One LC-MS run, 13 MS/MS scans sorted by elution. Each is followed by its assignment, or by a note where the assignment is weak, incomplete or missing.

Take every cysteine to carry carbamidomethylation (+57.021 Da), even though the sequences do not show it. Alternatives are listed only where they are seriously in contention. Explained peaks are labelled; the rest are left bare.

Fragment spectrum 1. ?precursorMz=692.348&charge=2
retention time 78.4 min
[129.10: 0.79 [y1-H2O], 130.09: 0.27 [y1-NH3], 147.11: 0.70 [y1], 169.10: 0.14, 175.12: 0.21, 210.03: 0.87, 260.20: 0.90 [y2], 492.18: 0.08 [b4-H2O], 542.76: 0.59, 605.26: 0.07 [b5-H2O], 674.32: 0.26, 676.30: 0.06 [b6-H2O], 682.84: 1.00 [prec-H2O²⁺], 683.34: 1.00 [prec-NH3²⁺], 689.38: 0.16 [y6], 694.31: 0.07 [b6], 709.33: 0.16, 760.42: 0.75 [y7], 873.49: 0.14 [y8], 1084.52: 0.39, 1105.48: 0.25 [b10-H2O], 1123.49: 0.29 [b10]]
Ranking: {"EQDHLASVQDLK as its M+1 isotope": "good, 90%"}

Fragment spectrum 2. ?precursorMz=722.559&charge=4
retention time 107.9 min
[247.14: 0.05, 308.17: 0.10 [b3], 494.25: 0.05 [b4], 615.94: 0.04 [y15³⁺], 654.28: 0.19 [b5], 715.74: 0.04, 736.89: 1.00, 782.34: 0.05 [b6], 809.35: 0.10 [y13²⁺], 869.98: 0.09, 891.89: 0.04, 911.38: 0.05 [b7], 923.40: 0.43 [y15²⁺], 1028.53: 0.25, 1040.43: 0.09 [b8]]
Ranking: {"HAVWCQEEPMNQGAWYSSQHHM[Oxidation]R as its M+2 isotope": "tentative, 60%", "HAVWCQEEPM[Oxidation]NQGAWYSSQHHMR as its M+2 isotope": "speculative, 30%"}
The site of the modification is ambiguous.

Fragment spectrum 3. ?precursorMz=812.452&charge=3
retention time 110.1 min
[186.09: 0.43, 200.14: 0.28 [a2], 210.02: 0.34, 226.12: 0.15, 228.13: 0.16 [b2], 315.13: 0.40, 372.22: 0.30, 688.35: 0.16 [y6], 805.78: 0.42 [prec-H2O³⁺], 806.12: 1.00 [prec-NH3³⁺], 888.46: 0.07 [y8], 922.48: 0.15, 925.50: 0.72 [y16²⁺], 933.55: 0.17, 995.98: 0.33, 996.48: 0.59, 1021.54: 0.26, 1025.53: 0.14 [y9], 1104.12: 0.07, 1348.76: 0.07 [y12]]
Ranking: {"QVIDKPFEKPLLHTVHGVGYR as its M+2 isotope": "good, 90%"}

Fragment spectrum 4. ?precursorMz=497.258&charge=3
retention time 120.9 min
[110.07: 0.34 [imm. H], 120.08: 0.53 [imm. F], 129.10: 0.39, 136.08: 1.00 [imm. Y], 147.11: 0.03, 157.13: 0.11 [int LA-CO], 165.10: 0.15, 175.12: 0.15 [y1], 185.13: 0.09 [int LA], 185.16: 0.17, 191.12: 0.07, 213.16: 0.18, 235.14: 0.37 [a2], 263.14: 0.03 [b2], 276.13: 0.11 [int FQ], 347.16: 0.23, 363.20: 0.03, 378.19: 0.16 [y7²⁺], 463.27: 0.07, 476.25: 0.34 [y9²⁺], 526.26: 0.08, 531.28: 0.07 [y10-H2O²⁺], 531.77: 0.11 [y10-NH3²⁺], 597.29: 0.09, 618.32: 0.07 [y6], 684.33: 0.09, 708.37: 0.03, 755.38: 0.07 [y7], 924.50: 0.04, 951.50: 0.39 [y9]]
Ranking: {"VYFQPVHDLASGR as its M+1 isotope": "fair, 75%"}

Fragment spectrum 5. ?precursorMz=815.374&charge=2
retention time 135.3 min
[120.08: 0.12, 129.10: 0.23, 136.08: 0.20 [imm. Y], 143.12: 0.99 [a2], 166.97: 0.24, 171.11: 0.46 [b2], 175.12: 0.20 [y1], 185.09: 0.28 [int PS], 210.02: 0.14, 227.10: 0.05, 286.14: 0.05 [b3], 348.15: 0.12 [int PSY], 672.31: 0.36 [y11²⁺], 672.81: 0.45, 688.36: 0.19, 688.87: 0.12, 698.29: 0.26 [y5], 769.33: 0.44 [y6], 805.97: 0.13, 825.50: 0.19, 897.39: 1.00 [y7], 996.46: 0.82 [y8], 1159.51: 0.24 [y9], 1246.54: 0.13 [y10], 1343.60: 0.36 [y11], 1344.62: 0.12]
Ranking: {"GIDPSYVQAAECYR as its M+1 isotope": "firm, 99%"}

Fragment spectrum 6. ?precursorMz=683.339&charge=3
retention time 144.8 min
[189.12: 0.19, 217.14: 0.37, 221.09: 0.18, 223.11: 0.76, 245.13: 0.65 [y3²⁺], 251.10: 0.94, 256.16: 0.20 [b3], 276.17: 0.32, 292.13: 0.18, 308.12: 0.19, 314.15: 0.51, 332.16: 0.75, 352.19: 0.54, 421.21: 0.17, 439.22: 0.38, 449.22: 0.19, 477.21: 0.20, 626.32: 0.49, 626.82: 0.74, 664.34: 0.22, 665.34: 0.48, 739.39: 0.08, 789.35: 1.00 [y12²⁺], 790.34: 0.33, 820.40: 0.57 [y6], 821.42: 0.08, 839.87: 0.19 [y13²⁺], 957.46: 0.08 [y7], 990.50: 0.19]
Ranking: {"VGVLTPCYAEHPYAWQR as its M+1 isotope": "good, 85%"}

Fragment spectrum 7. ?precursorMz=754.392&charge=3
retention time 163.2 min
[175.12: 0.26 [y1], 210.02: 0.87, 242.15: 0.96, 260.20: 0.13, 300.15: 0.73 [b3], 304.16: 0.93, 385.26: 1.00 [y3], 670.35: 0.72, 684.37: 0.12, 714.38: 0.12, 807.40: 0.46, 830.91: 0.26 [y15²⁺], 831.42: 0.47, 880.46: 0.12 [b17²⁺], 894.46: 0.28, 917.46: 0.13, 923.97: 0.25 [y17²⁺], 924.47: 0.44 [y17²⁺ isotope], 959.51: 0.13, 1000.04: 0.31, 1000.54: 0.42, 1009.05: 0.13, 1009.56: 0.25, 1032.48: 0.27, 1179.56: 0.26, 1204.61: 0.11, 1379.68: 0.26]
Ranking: {"IADLSVTCAALLHHAEGDPLR as its M+2 isotope": "good, 90%"}

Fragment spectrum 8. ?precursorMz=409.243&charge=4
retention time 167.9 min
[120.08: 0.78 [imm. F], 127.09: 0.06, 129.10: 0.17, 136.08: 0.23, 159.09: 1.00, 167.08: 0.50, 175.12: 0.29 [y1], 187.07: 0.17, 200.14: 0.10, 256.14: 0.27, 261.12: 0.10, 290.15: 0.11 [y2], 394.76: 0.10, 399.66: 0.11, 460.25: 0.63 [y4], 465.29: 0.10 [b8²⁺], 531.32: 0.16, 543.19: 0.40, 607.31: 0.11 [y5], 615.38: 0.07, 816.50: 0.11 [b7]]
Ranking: {"FKDKLAIIPFGLDR as its M+1 isotope": "good, 90%"}

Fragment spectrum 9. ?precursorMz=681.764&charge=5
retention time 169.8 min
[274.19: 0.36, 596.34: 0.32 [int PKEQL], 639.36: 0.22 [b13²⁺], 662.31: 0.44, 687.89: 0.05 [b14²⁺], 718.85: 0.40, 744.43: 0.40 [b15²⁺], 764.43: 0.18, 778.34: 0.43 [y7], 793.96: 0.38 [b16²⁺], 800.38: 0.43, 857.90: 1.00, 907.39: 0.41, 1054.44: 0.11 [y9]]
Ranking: {"IKGSVLVLHGASDPLVPKEQLPAFEDEMNAAK as its M+1 isotope": "tentative, 60%"}

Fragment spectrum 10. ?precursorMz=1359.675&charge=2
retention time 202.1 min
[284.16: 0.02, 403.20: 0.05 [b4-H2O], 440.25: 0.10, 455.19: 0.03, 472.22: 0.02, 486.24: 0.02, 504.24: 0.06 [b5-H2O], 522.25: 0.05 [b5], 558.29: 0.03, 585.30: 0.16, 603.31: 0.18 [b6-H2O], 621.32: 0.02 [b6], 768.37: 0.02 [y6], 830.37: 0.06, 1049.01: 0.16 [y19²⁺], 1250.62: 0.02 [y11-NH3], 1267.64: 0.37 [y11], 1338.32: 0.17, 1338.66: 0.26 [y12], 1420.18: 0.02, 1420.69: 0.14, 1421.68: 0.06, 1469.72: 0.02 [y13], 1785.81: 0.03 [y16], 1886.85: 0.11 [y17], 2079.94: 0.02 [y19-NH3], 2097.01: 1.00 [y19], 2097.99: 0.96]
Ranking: {"GYSLTVPITNSDMAPTSTILDETYK as its M+1 isotope": "good, 90%"}

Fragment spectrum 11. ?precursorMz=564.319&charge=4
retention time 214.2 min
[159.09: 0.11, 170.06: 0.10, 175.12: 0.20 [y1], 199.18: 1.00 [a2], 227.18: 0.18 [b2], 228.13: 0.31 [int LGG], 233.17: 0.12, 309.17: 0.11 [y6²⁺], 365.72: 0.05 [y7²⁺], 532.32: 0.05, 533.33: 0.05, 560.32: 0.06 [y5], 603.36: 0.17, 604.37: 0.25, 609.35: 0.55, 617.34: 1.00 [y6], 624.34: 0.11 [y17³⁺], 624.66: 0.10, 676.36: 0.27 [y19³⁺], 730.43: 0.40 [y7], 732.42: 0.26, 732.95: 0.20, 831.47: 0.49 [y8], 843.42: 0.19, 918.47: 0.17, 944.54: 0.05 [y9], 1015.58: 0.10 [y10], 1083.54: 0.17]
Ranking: {"LLGVCFGHQLLALTLGGKAER as its M+1 isotope": "good, 90%"}

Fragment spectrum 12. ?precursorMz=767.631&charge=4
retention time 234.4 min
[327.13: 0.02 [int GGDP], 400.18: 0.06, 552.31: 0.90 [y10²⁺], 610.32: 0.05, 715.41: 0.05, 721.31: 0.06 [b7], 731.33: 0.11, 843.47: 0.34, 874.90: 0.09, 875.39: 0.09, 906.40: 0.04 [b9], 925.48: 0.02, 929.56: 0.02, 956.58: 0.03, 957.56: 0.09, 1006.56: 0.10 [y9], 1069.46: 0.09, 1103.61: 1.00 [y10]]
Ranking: {"QTTDAGFGQSTCVGIGGDPIPGSNFIDILK as its M+2 isotope": "tentative, 60%"}

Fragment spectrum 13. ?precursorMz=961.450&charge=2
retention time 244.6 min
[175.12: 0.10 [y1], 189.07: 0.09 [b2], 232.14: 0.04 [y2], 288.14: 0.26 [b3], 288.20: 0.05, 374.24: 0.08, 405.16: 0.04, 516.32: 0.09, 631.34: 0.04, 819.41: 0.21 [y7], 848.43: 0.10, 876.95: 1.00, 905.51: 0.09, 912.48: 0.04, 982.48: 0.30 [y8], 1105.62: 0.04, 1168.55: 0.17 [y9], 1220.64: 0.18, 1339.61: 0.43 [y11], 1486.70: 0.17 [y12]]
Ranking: {"MGVFFGNWYSQMLQGR as its M+1 isotope": "good, 85%", "MGVFFGNWYSQMIQGR as its M+1 isotope": "speculative, 15%"}
Mass alone cannot separate the I and L versions.

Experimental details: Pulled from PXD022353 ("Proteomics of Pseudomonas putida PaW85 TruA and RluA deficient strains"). Organism(s): Pseudomonas putida KT2440. Conditions of this sample: strain: PaW85 (KT2440 isogenic); material: whole cells; genotype: wild type; medium: M9 glucose + casamino acids; time: mid-log phase. Protease: trypsin. Data were collected on LTQ Orbitrap XL.